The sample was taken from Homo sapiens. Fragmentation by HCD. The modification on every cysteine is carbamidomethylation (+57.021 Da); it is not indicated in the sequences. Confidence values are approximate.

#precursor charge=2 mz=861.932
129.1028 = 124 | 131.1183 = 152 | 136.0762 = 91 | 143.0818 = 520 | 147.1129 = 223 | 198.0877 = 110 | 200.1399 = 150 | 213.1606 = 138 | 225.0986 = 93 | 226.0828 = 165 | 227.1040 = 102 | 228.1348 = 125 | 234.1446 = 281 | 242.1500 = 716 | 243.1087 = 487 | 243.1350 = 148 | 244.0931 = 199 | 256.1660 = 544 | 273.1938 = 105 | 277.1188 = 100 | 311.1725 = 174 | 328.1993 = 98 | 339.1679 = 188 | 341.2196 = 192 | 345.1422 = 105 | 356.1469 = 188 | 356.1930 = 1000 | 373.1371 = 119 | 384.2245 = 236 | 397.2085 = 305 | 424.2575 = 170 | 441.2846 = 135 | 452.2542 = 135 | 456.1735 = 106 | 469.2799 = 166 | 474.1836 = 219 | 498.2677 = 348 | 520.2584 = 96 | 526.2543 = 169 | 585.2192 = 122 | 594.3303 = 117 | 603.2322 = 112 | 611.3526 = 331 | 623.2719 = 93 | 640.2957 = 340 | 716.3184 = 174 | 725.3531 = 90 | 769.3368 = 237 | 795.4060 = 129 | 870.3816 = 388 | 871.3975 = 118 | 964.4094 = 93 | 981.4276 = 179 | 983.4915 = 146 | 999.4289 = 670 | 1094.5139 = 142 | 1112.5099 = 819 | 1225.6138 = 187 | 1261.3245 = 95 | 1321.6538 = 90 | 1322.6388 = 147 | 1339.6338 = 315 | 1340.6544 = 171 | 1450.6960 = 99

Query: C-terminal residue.
Residue: lysine (K).

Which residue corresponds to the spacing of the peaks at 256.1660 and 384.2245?
The difference is 128.0585, which corresponds to glutamine (Q), residue mass 128.0586.

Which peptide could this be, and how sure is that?
- [+43.0058]-VLQNILETENEYSK | 0.99

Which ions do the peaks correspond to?
147.1129 y(1)+, 234.1446 y(2)+, 397.2085 y(3)+, 526.2543 y(4)+, 640.2957 y(5)+, 769.3368 y(6)+, 870.3816 y(7)+, 999.4289 y(8)+, 1112.5099 y(9)+, 1339.6338 y(11)+, 143.0818 b(1)+, 256.1660 b(2)+, 384.2245 b(3)+, 498.2677 b(4)+, 611.3526 b(5)+, 129.1028 y(1)-H2O+, 623.2719 y(5)-NH3+, 725.3531 y(12)-H2O++, 594.3303 b(5)-NH3+, 200.1399 int. NI-CO, 226.0828 int. EN-H2O, 228.1348 int. NI, 242.1500 int. LQ, 243.1087 int. QN, 243.1350 int. LE, 244.0931 int. EN, 341.2196 int. NIL, 345.1422 int. TEN, 356.1930 int. LQN, 373.1371 int. ENE, 469.2799 int. LQNI, 474.1836 int. ETEN, 136.0762 immonium Y

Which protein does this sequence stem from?
Rho guanine nucleotide exchange factor 7 (ARHGEF7, Q14155), residues 275 to 288.

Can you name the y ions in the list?
y1, y2, y3, y4, y5, y6, y7, y8, y9 and y11.

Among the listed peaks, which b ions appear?
b1, b2, b3, b4 and b5.

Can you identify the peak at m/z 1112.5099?
Identity of m/z 1112.5099: y(9)+ - the last 9 residues (LETENEYSK), charge 1+.